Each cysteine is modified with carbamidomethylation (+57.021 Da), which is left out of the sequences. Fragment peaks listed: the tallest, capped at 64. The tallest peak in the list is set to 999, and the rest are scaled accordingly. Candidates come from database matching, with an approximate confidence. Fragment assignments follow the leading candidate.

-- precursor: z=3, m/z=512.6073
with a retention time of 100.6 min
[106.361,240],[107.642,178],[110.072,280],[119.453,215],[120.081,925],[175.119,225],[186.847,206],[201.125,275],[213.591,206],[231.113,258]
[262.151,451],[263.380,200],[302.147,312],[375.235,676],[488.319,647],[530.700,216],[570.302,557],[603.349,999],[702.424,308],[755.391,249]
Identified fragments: y1 175.12; y2 262.15; y3 375.24; y4 488.32; y5 603.35; y6 702.42; b2-H2O 231.11; b3-H2O 302.15; internal LS 201.13; imm F 120.08
Putative peptide: FTALQSGEVDLLSR, fairly high
Calculated monoisotopic mass: 1534.7991 Da | Intensity explained: 67% | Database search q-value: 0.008 | Neutral mass: 1534.800 Da

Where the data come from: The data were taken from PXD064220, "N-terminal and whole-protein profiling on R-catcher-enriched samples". The proteins had been digested by trypsin. Note that the data were acquired on Q Exactive with HCD fragmentation.